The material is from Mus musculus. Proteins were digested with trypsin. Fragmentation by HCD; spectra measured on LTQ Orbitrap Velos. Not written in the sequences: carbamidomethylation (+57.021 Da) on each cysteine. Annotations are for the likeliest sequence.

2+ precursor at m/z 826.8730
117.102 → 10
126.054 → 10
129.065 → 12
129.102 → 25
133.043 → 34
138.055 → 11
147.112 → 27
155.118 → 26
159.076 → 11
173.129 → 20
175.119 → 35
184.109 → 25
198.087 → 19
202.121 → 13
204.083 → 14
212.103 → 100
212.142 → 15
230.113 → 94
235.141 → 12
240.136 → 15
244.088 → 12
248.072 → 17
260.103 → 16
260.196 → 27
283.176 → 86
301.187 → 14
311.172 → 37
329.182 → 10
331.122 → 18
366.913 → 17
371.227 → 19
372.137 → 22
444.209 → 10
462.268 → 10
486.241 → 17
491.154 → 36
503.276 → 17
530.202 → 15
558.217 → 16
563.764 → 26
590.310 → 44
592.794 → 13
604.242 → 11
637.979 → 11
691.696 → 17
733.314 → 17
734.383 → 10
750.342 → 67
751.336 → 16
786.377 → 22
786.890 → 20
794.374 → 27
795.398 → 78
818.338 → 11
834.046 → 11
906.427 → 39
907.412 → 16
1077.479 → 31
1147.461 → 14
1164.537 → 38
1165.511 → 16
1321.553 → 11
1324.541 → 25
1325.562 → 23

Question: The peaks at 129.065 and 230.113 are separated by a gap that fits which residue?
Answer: The match is threonine (T): gap 101.048, residue mass 101.048.

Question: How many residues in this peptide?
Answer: 16 residues in total.

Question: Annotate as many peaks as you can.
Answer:
129.07 → b(2)
129.10 → y(1)-H2O
133.04 → imm. C(cam)
147.11 → y(1)
159.08 → internal GT
202.12 → a(3)
212.10 → b(3)-H2O
230.11 → b(3)
244.09 → internal NE
248.07 → internal CS
260.10 → internal VC
260.20 → y(2)
301.19 → a(4)
311.17 → b(4)-H2O
329.18 → b(4)
331.12 → internal SNE
371.23 → y(3)-H2O
444.21 → internal SNEL
491.15 → internal CSNE
503.28 → y(4)
590.31 → y(5)
733.31 → y(6)-NH3
750.34 → y(6)
751.34 → y(6)+i
818.34 → precursor-NH3^2
906.43 → y(8)
1077.48 → y(10)
1164.54 → y(11)
1324.54 → y(12)
1325.56 → y(12)+i

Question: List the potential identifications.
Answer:
1. AGTVCSGNGVCSNELK (confidence 99%)

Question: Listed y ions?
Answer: y1, y2, y4, y5, y6, y8, y10, y11 and y12.